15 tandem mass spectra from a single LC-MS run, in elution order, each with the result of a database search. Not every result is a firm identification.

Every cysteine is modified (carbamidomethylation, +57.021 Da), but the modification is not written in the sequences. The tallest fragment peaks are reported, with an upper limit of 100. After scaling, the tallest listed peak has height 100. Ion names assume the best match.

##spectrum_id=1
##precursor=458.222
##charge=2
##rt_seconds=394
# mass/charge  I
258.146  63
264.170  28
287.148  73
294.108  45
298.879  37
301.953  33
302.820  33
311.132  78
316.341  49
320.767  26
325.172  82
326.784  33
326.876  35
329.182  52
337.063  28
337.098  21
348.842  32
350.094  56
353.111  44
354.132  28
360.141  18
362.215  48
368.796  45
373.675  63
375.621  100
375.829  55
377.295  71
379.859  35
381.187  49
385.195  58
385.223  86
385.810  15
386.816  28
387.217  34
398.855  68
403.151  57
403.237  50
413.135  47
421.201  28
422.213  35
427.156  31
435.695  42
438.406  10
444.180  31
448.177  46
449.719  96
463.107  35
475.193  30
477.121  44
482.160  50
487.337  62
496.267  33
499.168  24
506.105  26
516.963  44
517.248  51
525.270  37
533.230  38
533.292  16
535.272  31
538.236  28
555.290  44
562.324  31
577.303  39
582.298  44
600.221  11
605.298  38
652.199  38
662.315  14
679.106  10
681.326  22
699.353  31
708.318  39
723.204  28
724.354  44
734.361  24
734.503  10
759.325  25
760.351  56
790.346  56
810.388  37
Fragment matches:
403.237 y3
605.298 y5
311.132 b3
258.146 y2-NH3
517.248 y4-NH3
294.108 b3-NH3
Candidate: (-17.03)-QAQAMQQK
Assignment confidence: 0.70
Other candidates: anything else, 0.30

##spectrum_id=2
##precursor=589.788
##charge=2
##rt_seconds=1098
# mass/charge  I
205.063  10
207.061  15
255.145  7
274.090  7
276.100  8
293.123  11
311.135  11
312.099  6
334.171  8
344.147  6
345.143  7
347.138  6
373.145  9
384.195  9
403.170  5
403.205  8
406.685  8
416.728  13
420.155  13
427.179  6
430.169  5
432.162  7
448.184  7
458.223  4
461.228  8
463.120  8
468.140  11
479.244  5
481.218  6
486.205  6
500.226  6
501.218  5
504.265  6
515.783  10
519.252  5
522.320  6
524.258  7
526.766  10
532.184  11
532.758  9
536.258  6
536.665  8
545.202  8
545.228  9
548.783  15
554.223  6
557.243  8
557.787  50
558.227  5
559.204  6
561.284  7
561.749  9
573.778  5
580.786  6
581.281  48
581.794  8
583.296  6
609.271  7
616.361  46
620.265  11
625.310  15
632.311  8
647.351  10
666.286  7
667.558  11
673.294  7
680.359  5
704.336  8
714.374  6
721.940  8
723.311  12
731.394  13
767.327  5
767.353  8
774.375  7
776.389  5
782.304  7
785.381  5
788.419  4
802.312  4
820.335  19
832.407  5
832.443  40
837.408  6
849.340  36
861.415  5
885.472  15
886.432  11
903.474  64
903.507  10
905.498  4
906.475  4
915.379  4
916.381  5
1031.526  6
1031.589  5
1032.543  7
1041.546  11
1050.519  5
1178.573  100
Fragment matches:
616.361 y6
731.394 y7
832.443 y8
416.728 y8 2+
903.474 y9
1031.526 y11
205.063 b2
276.100 b3
347.138 b4
448.184 b5
714.374 y7-NH3
885.472 y9-H2O
479.244 y10-NH3 2+
430.169 b5-H2O
545.202 b6-H2O
802.312 b9-H2O
915.379 b10-H2O
557.787 p-CH4SO 2+
580.786 p-H2O 2+
581.281 p-NH3 2+
1178.573 p
Candidate: M(+15.99)GAATDGAEIVK
Assignment confidence: 0.99

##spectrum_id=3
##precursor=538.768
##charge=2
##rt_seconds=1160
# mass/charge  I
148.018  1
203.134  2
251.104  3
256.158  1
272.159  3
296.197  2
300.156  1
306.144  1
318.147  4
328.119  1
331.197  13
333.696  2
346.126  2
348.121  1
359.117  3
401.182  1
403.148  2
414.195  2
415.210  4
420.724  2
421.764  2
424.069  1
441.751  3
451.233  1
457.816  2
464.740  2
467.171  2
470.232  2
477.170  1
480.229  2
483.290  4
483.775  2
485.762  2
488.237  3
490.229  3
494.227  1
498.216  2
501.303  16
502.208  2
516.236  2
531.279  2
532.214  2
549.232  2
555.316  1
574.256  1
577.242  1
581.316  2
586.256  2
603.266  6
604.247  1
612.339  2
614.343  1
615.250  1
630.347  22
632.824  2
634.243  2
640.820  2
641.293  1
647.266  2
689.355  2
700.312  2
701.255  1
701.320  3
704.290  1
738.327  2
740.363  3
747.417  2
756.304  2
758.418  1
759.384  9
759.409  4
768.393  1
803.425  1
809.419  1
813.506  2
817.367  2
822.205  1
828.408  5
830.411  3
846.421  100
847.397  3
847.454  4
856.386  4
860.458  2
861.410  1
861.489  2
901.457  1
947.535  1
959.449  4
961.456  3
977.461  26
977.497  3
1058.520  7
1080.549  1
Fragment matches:
331.197 y3
501.303 y5
630.347 y6
759.384 y7
846.421 y8
977.461 y9
318.147 b3
483.290 y5-H2O
612.339 y6-H2O
828.408 y8-H2O
959.449 y9-H2O
480.229 y9-H2O 2+
615.250 b6-H2O
300.156 internal-EGL
346.126 internal-SEE
348.121 internal-MSE
403.148 internal-SEEG
Candidate: VMSEEGLSPK
Assignment confidence: 0.99

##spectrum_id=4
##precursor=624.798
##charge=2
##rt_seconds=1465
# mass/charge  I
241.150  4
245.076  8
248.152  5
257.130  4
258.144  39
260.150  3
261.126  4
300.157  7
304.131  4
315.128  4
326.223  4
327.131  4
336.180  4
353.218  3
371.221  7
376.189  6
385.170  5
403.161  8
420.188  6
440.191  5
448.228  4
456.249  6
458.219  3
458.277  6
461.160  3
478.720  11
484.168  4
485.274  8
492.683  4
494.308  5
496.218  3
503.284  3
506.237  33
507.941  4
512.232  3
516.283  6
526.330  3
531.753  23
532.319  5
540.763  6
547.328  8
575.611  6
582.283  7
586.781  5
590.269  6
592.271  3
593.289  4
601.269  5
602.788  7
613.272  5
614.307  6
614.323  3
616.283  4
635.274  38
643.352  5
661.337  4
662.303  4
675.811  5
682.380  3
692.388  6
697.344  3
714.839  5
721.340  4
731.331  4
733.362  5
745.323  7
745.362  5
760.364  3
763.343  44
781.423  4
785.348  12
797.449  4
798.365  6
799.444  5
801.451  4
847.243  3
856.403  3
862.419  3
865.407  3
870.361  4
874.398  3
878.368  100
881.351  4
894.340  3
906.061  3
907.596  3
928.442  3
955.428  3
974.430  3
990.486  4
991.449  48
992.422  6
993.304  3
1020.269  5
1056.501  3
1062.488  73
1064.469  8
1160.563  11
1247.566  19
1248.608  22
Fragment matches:
506.237 y4
635.274 y5
763.343 y6
878.368 y7
991.449 y8
1062.488 y9
531.753 y9 2+
258.144 b3
371.221 b4
614.307 b6
874.398 b8
745.323 y6-H2O
974.430 y8-NH3
353.218 b4-H2O
856.403 b8-H2O
616.283 p-NH3 2+
300.157 internal-ALD
Candidate: SVALDQEMAER
Assignment confidence: 0.99

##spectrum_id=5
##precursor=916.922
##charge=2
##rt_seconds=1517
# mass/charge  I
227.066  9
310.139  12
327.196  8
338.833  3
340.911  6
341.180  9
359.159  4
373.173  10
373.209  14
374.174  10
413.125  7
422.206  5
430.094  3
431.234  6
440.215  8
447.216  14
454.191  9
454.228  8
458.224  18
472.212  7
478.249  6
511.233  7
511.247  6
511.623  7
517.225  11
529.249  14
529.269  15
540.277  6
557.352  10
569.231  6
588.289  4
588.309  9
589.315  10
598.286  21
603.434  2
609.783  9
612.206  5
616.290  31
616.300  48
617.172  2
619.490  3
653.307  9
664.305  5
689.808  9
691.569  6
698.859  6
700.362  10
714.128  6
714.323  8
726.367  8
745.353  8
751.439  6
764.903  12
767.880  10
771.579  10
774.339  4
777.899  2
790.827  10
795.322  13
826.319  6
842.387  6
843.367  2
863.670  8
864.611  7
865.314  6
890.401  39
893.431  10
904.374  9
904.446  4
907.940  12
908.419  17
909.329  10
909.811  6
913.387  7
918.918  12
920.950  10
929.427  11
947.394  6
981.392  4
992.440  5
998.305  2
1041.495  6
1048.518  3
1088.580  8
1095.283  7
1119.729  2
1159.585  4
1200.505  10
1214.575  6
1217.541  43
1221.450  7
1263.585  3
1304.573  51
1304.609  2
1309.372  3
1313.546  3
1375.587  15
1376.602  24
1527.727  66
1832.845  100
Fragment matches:
478.249 y4
664.305 y6
890.401 y8
1217.541 y11
1304.573 y12
359.159 b4
458.224 b5
529.269 b6
616.290 b7
842.387 b9
1200.505 y11-NH3
440.215 b5-H2O
511.247 b6-H2O
598.286 b7-H2O
373.173 internal-SDVA
Candidate: GVSDVASPETPEGETAMR
Assignment confidence: 0.90

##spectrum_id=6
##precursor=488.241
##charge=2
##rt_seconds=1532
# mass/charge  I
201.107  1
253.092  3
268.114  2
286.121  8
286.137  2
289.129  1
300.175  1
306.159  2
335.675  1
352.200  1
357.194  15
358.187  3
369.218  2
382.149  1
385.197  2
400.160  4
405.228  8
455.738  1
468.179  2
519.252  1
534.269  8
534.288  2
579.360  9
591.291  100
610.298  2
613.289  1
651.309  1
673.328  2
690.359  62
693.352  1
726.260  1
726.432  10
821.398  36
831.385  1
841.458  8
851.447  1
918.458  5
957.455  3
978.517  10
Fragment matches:
306.159 y2
405.228 y3
534.269 y4
591.291 y5
690.359 y6
821.398 y7
918.458 y8
286.121 b3
289.129 y2-NH3
673.328 y6-NH3
268.114 b3-H2O
Candidate: GPMVGEVMR
Assignment confidence: 0.99

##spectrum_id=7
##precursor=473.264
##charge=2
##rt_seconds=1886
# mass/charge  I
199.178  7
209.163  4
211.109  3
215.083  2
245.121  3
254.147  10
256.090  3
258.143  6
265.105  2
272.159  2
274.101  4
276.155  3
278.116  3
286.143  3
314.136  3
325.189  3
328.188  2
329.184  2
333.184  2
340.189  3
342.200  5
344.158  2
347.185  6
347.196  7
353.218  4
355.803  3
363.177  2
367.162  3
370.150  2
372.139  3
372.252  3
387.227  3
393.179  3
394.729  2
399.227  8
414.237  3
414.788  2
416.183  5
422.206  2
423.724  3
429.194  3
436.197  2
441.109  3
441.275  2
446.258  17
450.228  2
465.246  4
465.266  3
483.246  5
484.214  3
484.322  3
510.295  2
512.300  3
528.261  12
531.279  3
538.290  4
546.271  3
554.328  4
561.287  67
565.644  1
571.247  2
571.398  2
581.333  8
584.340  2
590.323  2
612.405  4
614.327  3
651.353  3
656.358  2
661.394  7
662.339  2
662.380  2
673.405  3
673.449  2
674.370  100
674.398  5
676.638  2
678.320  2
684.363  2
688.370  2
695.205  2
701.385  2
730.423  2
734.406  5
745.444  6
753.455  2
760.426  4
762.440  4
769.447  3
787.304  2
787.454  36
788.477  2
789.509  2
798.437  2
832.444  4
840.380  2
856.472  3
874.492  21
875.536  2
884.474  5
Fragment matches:
276.155 y2
347.196 y3
446.258 y4
561.287 y5
674.370 y6
787.454 y7
874.492 y8
272.159 b3
258.143 y2-H2O
329.184 y3-H2O
656.358 y6-H2O
769.447 y7-H2O
856.472 y8-H2O
254.147 b3-H2O
581.333 b6-H2O
328.188 internal-LDV
342.200 internal-LLD
Candidate: ASLLDVAEK
Assignment confidence: 0.99

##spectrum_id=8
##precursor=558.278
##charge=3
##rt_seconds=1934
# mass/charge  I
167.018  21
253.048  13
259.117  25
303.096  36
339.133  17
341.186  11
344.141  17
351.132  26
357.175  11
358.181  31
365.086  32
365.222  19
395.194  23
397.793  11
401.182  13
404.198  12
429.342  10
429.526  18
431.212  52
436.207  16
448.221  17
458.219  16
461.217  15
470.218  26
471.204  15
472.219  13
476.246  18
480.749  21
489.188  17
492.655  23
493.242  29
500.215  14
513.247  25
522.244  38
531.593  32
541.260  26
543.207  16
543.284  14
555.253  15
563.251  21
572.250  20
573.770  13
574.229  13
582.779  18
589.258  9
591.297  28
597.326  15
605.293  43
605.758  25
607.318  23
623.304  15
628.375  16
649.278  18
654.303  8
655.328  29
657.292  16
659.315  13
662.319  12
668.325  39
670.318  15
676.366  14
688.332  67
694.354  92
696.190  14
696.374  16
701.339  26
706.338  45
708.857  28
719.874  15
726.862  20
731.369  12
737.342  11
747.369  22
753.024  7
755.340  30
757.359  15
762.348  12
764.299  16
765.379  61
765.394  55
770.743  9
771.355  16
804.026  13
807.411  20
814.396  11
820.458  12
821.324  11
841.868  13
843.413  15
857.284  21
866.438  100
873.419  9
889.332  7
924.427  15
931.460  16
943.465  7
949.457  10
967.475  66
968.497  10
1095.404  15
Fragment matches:
365.222 y3
607.318 y5
694.354 y6
765.394 y7
866.438 y8
967.475 y9
431.212 b4
706.338 b6
476.246 y4-NH3
747.369 y7-H2O
949.457 y9-H2O
726.862 y13-H2O 2+
541.260 b5-H2O
688.332 b6-H2O
357.175 internal-VEQ
461.217 internal-NQAF
Candidate: TTVEQFTTASNQAFK
Assignment confidence: 0.99

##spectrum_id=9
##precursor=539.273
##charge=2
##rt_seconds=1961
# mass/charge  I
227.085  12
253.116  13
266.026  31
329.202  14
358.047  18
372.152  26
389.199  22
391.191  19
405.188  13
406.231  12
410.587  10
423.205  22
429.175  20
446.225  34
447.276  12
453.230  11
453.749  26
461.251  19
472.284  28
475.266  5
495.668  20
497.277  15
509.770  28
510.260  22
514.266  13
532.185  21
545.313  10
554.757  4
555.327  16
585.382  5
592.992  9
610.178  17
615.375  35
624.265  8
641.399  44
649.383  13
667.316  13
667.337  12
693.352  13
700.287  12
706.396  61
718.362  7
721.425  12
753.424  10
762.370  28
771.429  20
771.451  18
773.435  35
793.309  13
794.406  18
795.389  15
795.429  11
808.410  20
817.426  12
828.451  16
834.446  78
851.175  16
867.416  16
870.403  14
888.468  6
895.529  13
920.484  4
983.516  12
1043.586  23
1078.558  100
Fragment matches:
423.205 y3
649.383 y5
706.396 y6
834.446 y7
372.152 b4
429.175 b5
405.188 y3-H2O
817.426 y7-NH3
888.468 y8-NH3
Candidate: DGAQGLLTM(+15.99)R
Assignment confidence: 0.90

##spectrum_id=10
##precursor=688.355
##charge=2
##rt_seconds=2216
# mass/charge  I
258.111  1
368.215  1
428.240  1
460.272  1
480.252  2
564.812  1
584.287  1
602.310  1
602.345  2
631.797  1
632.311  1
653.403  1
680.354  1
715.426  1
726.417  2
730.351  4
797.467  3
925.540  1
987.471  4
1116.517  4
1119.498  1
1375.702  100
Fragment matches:
460.272 y4
730.351 b6
987.471 b8
1116.517 b9
584.287 b5-NH3
1375.702 p
Candidate: RAPFEEWAELK
Assignment confidence: 0.90

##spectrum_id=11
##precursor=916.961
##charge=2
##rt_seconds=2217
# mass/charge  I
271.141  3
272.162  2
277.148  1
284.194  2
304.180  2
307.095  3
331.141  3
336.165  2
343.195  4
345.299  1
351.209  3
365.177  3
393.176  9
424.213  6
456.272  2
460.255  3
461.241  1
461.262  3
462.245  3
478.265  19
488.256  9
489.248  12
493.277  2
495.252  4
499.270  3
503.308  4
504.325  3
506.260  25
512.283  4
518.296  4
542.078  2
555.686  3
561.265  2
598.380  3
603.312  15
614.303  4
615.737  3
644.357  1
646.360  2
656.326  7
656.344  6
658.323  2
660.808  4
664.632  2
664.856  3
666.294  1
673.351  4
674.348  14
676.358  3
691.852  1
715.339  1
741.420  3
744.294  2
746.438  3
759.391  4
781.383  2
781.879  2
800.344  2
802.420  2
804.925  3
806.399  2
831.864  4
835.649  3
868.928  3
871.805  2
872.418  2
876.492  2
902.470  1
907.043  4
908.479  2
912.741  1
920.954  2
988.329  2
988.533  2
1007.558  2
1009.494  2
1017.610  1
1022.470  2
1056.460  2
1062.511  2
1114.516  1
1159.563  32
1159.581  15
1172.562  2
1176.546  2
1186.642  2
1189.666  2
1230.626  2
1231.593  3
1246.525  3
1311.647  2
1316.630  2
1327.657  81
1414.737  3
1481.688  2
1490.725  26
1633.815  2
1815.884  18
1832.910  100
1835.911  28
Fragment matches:
673.351 y5
1062.511 y8
1159.563 y9
1230.626 y10
1327.657 y11
1490.725 y12
781.383 y13 2+
272.162 b3
343.195 b4
506.260 b5
603.312 b6
674.348 b7
656.326 y5-NH3
488.256 b5-H2O
656.344 b7-H2O
478.265 a5
646.360 a7
1832.910 p
393.176 internal-GTAY
781.879 y13 2+ 13C
Candidate: IGTAYPAPFNQPCLQR
Assignment confidence: 0.90

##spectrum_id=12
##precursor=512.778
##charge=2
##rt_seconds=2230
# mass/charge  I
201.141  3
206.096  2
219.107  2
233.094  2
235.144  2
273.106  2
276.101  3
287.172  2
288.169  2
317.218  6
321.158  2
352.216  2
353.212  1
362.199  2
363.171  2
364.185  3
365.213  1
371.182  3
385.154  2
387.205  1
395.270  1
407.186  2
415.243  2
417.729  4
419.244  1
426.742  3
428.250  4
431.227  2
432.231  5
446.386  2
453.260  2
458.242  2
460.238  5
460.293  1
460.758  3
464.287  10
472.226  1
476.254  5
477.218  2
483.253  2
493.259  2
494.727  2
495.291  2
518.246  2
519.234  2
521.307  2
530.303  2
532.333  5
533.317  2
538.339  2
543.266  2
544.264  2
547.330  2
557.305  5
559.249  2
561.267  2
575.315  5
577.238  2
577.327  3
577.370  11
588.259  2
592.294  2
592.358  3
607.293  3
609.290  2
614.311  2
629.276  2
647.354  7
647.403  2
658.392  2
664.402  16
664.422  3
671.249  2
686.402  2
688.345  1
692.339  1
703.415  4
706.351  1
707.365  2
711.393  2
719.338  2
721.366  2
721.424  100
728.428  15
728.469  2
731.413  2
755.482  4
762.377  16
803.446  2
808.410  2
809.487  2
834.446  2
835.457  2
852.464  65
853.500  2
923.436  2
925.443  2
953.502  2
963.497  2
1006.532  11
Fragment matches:
317.218 y3
464.287 y4
577.370 y5
664.402 y6
721.424 y7
852.464 y8
953.502 y9
561.267 b6
703.415 y7-H2O
834.446 y8-H2O
417.729 y8-H2O 2+
233.094 internal-TM
276.101 internal-MGS
Candidate: ATMGSIFAVK
Assignment confidence: 0.99

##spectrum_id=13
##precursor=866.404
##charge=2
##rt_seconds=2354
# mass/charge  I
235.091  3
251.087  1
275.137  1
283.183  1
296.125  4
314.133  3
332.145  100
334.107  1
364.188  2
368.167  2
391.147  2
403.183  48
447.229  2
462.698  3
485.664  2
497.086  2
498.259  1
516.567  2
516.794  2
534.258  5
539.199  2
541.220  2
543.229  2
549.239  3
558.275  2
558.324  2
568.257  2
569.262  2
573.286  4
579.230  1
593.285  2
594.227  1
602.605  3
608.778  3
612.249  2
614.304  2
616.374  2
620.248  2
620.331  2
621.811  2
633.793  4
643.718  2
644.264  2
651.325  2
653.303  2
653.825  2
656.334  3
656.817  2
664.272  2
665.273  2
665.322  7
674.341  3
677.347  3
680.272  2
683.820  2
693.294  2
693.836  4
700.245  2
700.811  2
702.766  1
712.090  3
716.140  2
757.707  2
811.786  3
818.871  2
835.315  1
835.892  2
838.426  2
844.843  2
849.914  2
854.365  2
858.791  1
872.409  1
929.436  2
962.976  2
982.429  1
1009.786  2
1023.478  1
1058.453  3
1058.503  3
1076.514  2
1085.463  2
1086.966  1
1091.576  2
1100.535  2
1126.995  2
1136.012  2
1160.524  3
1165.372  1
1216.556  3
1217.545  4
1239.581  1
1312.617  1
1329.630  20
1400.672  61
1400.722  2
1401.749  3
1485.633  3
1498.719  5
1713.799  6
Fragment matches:
235.091 y2
332.145 y3
403.183 y4
573.286 y6
674.341 y7
1239.581 y12
364.188 b3
677.347 b6
929.436 b8
1216.556 b11
608.778 b11 2+
1329.630 b12
665.322 b12 2+
1400.672 b13
314.133 y3-H2O
498.259 y5-H2O
656.334 y7-H2O
Candidate: SLYEALHDETGLAPSE
Assignment confidence: 0.99

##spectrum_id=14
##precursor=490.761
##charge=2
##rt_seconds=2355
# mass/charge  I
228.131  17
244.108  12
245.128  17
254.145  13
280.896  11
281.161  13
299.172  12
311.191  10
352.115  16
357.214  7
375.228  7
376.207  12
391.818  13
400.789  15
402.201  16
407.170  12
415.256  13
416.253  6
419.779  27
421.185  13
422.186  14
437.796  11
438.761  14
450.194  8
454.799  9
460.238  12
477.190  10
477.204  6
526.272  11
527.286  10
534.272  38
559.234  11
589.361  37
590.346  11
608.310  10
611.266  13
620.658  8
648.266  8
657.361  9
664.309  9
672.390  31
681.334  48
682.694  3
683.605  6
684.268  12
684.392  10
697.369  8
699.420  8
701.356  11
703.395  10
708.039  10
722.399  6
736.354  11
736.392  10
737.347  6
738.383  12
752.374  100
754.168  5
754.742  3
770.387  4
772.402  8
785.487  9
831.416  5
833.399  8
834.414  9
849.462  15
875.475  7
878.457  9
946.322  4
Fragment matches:
375.228 y3
589.361 y5
736.392 y6
849.462 y7
245.128 b2
834.414 b7
357.214 y3-H2O
672.390 y6-CH4SO
Candidate: MLM(+15.99)LTDIK
Assignment confidence: 0.80
Other candidates: anything else, 0.20

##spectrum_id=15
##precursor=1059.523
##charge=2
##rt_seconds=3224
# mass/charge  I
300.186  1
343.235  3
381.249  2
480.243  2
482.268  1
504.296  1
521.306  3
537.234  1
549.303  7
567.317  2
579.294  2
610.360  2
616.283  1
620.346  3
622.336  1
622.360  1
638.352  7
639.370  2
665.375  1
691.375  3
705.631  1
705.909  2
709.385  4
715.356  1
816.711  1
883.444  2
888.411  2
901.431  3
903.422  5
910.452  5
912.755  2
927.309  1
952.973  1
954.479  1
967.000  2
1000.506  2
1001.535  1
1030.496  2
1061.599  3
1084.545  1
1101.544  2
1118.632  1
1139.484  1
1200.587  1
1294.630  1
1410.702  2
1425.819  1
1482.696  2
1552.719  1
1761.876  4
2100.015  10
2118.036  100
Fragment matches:
343.235 y3
715.356 y7
901.431 y9
1000.506 y10
1294.630 y12
1761.876 y17
567.317 b6
638.352 b7
709.385 b8
549.303 b6-H2O
620.346 b7-H2O
691.375 b8-H2O
610.360 a7
2118.036 p
Candidate: EGLGPLAADFFVEGGDAEPVK
Assignment confidence: 0.90

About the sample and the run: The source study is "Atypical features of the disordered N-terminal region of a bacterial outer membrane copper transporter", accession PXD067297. Material from Caulobacter vibrioides NA1000 was analysed. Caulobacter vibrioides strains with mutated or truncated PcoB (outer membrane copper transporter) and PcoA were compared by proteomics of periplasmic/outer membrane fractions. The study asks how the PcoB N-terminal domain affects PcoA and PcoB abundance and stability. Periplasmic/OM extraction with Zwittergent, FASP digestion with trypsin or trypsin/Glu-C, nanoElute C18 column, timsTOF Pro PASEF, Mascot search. The sample: strain: NA1000; medium: PYE. The peptides come from proteins digested with trypsin. Measured on timsTOF Pro.